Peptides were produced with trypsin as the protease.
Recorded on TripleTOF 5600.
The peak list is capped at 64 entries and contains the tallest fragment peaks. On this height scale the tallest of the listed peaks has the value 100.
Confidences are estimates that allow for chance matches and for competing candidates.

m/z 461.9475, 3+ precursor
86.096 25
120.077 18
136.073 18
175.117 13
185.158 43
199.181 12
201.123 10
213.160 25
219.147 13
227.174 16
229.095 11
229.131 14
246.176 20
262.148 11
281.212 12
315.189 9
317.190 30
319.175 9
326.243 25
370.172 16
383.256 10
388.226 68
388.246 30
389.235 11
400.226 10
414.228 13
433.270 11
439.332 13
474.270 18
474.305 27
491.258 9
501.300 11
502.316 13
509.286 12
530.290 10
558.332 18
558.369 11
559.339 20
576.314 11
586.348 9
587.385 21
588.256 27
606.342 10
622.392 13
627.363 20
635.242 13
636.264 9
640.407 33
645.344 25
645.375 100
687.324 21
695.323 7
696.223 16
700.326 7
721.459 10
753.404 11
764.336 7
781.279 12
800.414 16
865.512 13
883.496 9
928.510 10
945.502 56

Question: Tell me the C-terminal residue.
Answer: Arginine (R)

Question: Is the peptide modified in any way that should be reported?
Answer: No reportable modification.

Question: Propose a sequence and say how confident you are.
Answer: VIIIGSGVSGLAAAR - high

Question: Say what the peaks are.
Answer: 86.096 imm. L/I, 175.117 y1, 199.181 internal II-28, 213.160 b2, 227.174 internal II, 229.131 y2-17, 317.190 y3, 326.243 b3, 388.226 y4, 439.332 b4, 558.332 y6, 586.348 y13(2+), 622.392 b7-18, 627.363 y7-18, 640.407 b7, 645.375 y7, 721.459 b8-18, 865.512 b10-18, 945.502 y11

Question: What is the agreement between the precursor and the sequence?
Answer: m/z calculated: 461.9488. Resulting error: -2.8 ppm.